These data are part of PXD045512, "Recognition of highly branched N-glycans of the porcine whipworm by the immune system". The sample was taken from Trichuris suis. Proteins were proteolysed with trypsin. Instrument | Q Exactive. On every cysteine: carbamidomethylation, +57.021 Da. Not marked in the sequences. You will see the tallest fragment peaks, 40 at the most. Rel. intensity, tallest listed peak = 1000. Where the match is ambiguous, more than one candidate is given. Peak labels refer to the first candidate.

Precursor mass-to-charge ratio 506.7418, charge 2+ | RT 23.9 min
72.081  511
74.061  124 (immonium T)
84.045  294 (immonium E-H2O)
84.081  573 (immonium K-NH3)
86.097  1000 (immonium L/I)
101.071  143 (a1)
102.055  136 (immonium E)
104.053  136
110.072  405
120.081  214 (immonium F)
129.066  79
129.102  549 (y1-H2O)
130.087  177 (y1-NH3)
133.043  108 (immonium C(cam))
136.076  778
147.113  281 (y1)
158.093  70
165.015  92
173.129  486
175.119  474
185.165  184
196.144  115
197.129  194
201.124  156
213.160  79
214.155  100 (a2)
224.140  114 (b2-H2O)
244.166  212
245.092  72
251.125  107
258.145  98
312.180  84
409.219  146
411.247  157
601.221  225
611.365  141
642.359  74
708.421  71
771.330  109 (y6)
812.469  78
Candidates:
  QLSTECFK	90%
Modifications: only the fixed ones; Molecular formula: C43H69N11O15S; Calculated mass: 1011.4695 Da; Precursor error: -0.5 ppm; Bond coverage: 2 of 7; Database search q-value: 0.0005; Observed mass: 1011.469 Da